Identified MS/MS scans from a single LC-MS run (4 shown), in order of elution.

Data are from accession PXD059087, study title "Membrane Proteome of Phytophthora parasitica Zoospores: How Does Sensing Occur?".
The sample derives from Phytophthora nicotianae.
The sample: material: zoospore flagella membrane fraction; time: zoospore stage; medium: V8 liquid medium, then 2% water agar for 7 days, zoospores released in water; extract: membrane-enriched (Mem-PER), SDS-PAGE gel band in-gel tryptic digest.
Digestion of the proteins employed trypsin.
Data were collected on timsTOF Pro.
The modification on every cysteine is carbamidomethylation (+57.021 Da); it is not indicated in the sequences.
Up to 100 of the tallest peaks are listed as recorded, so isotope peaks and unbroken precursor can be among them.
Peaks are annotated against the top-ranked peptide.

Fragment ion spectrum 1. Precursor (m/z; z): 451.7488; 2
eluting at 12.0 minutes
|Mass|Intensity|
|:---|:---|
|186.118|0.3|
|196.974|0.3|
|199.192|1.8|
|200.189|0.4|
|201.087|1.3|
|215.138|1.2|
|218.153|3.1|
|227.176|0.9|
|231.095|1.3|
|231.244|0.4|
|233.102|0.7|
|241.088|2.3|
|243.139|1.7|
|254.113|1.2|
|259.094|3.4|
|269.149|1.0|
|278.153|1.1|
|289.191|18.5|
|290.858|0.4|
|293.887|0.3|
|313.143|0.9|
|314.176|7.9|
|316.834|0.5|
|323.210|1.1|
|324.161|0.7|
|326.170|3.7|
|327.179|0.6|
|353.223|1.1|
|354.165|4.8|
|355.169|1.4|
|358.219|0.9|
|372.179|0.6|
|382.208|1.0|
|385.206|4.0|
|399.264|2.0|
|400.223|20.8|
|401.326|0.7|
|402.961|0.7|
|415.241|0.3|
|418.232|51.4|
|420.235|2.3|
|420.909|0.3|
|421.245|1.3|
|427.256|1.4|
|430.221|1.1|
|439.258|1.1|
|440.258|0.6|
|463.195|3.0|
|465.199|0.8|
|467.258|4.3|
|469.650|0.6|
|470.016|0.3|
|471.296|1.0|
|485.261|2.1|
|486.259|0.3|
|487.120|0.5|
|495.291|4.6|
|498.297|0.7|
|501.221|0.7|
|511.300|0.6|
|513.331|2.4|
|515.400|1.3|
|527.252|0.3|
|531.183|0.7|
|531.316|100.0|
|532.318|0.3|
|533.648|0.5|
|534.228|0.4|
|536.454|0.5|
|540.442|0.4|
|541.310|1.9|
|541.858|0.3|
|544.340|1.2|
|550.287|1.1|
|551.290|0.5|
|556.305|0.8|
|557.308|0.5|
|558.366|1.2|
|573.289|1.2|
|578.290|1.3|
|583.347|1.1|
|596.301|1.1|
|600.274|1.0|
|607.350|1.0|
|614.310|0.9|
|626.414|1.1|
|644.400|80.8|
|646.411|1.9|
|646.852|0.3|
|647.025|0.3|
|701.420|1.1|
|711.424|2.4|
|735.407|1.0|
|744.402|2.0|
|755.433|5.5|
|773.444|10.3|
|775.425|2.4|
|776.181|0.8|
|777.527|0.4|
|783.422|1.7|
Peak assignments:
218.153 y(2) +AK
289.191 y(3) +A
418.232 y(4) +E
531.316 y(5) +I
644.400 y(6) +I
773.444 y(7) +E
259.094 b(2) +EE
372.179 b(3) +I
485.261 b(4) +I
614.310 b(5) +E
400.223 y(4)-H2O
755.433 y(7)-H2O
354.165 b(3)-H2O
596.301 b(5)-H2O
201.087 int EA
227.176 int II
427.256 int IIEA
355.169 b(3)-H2O isotope
532.318 y(5) isotope
Interpretation: EEIIEAAK - 98%
Theoretical neutral mass: 901.4757 Da | Share of listed intensity explained: 76% | Bond coverage: 6 of 7

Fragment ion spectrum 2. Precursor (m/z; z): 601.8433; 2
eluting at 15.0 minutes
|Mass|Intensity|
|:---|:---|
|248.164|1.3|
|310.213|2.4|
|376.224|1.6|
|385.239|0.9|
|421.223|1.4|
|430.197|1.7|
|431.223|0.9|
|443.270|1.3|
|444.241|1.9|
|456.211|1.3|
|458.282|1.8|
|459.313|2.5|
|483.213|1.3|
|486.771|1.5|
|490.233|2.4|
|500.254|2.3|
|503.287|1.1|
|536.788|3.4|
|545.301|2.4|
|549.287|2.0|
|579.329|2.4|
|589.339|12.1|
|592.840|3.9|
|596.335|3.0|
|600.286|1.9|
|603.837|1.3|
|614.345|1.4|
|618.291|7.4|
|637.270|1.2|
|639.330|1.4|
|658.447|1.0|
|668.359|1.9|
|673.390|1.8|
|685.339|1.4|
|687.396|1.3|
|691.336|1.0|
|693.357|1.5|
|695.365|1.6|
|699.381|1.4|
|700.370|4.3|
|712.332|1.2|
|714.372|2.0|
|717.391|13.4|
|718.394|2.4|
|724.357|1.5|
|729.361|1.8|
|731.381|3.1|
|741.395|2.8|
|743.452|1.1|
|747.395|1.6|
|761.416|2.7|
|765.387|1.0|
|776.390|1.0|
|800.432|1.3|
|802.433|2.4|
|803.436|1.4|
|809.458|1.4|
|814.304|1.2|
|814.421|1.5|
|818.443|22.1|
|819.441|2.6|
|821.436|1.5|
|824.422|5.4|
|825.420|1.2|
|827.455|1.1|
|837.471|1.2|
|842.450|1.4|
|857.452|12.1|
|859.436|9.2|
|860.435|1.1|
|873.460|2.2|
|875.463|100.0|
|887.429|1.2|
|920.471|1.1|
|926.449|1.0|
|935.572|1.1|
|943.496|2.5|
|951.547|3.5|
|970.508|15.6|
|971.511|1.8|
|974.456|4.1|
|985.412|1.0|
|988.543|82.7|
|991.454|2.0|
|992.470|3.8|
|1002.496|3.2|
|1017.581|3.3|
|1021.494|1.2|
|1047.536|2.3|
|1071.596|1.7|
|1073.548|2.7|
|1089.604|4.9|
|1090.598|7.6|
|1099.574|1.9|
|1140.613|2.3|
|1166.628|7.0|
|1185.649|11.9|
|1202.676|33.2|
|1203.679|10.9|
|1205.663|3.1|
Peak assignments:
248.164 y(2) +TK
376.224 y(3) +Q
589.339 y(5) +NV
717.391 y(6) +Q
818.443 y(7) +T
875.463 y(8) +G
988.543 y(9) +I
1089.604 y(10) +T
545.301 y(10)^2
385.239 b(4)
614.345 b(6) +TQ
827.455 b(8) +NV
699.381 y(6)-H2O
700.370 y(6)-NH3
800.432 y(7)-H2O
857.452 y(8)-H2O
1071.596 y(10)-H2O
536.788 y(10)-NH3^2
310.213 b(3)-H2O
596.335 b(6)-H2O
809.458 b(8)-H2O
592.840 parent-H2O^2
1202.676 parent
718.394 y(6) isotope
819.441 y(7) isotope
1203.679 parent isotope
Interpretation: LTIGTQNVQTK - 99%
Theoretical neutral mass: 1201.6667 Da | Share of listed intensity explained: 64% | Bond coverage: 8 of 10

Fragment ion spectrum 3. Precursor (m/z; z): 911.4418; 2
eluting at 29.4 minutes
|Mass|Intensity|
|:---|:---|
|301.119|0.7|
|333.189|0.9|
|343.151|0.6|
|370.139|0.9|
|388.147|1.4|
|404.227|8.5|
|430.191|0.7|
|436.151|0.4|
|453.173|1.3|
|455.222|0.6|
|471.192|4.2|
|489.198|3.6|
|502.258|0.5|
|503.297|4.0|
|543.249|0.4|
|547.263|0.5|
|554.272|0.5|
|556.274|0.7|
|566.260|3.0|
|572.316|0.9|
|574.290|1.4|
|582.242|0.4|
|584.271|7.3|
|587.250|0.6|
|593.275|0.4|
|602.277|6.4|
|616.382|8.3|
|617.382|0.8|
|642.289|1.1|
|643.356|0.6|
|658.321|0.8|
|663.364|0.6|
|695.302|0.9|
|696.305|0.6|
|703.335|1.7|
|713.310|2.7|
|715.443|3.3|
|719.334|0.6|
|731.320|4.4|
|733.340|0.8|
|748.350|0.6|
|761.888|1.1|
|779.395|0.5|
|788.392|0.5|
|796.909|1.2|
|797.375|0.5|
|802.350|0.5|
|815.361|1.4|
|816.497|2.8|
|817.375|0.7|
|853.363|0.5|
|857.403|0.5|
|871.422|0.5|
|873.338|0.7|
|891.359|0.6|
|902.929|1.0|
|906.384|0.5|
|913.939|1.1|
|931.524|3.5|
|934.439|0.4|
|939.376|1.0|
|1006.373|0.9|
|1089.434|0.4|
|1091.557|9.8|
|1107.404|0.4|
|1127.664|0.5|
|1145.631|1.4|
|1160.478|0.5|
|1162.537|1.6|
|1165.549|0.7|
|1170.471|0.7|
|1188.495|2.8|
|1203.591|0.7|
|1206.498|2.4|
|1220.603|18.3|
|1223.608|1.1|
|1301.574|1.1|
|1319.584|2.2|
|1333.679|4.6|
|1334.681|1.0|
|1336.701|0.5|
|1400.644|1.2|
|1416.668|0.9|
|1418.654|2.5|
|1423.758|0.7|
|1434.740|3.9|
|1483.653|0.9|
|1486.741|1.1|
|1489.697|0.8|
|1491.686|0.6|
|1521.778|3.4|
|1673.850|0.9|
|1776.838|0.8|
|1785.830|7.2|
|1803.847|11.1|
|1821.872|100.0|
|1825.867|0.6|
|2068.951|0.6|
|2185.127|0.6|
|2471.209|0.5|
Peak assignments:
333.189 y(3) +TGR
404.227 y(4) +A
503.297 y(5) +V
616.382 y(6) +L
715.443 y(7) +V
816.497 y(8) +T
931.524 y(9) +D
1091.557 y(10) +C
1220.603 y(11) +E
1333.679 y(12) +I
1434.740 y(13) +T
1521.778 y(14) +S
796.909 y(15)^2 +A
301.119 b(4)
388.147 b(5) +S
489.198 b(6) +T
602.277 b(7) +I
731.320 b(8) +E
891.359 b(9) +C
1006.373 b(10) +D
1206.498 b(12) +TV
1319.584 b(13) +L
1418.654 b(14) +V
1489.697 b(15) +A
1203.591 y(11)-NH3
788.392 y(15)-NH3^2
370.139 b(5)-H2O
471.192 b(6)-H2O
584.271 b(7)-H2O
713.310 b(8)-H2O
873.338 b(9)-H2O
1089.434 b(11)-H2O
1188.495 b(12)-H2O
1301.574 b(13)-H2O
1400.644 b(14)-H2O
574.290 a(7)
902.929 parent-NH3^2
1821.872 parent
617.382 y(6) isotope
1334.681 y(12) isotope
Interpretation: GGDASTIECDTVLVATGR - 99%
Theoretical neutral mass: 1820.8574 Da | Share of listed intensity explained: 78% | Bond coverage: 13 of 17

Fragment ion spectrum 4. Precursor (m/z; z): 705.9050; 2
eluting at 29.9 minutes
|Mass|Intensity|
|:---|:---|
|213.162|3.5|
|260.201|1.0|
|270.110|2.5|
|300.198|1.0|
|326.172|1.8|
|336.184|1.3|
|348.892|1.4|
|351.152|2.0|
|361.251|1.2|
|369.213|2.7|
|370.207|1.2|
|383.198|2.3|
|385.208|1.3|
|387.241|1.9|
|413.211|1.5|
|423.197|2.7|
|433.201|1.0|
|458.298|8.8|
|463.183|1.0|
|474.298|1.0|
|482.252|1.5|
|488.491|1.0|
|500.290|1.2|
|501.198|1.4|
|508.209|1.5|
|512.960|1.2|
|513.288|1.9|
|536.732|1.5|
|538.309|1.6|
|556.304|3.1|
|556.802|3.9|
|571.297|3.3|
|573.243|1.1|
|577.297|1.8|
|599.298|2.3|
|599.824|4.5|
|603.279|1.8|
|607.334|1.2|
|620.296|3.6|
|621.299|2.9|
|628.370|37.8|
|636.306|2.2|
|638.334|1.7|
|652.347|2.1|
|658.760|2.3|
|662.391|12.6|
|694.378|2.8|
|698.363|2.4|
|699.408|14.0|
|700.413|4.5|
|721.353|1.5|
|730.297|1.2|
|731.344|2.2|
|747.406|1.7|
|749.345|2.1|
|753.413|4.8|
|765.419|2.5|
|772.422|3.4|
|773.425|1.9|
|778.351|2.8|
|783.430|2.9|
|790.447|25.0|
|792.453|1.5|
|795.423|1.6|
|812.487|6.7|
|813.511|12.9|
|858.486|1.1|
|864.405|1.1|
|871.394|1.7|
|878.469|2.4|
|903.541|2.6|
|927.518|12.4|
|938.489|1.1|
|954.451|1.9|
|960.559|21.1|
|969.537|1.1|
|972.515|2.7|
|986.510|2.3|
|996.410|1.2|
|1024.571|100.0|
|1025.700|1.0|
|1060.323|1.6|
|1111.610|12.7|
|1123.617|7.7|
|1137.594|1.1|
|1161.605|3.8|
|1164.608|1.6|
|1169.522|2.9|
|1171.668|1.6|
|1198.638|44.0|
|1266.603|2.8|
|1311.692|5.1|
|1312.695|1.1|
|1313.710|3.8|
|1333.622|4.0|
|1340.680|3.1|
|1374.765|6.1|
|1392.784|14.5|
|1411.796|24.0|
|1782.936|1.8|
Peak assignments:
474.298 y(4)
628.370 y(6) +PG
699.408 y(7) +A
812.487 y(8) +L
927.518 y(9) +D
1024.571 y(10) +P
1111.610 y(11) +S
556.304 y(11)^2
1198.638 y(12) +S
599.824 y(12)^2
213.162 b(2) +VL
300.198 b(3) +S
599.298 b(6) +SPD
783.430 b(8) +LA
369.213 b(4)-H2O
694.378 b(7)-H2O
765.419 b(8)-H2O
270.110 int PGD
326.172 int PDL
385.208 int LSSP
556.802 y(11)^2 isotope
700.413 y(7) isotope
Interpretation: VLSSPDLAPGDLVK - 90%
Theoretical neutral mass: 1409.7766 Da | Share of listed intensity explained: 50% | Bond coverage: 8 of 13
Probable co-eluting peptide: ASEYGIQGFPTIK, 2+, precursor 705.86. Ions: y(4) 458.298, b(5) 508.209, y(6) 662.391, y(7) 790.447, y(8) 903.541, y(9) 960.559, y(10) 1123.617